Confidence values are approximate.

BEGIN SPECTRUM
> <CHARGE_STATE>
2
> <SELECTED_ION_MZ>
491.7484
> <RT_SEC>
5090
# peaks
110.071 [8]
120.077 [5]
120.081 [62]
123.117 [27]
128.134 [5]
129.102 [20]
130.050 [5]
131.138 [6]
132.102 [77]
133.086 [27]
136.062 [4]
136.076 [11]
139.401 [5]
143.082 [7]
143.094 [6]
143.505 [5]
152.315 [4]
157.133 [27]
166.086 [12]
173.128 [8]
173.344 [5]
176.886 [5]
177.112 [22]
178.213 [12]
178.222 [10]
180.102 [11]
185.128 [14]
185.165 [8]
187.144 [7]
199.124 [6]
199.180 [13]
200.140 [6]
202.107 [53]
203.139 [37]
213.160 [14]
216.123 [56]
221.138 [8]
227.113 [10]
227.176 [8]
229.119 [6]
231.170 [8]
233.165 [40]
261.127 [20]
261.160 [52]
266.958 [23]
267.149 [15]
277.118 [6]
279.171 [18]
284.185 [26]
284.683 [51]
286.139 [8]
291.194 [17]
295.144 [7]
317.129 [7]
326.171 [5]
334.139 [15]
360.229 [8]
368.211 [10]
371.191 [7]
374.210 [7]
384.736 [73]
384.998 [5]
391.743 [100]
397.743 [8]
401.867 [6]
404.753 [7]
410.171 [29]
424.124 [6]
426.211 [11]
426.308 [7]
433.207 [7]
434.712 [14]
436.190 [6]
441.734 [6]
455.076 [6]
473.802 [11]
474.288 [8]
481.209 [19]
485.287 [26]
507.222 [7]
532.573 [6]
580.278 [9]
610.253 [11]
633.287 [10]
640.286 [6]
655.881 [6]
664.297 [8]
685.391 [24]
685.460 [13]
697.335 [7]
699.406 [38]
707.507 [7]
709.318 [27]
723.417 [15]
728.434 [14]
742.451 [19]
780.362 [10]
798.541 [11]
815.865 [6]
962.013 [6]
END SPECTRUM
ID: FFDAVEAAL
Est. probability: 0.99
Alternative assignments: none in contention
Mods: none
Explained intensity: 19%
Bond coverage: 7 of 8
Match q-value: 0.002
Organism: Homo sapiens
Residues the ladder does not order: none
Fragment matches: 132.102 y1, 203.139 y2, 295.144 b2, 410.171 b3, 481.209 b4, 580.278 b5, 709.318 b6, 780.362 b7, 185.128 y2-H2O, 267.149 a2, 120.081 imm. F

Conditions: The material is from Homo sapiens. Sample details: extract: HLA-I bound peptides (immunoprecipitation). Enzyme field: none; sample not digested. Fragmentation by HCD; spectra measured on Orbitrap Fusion Lumos.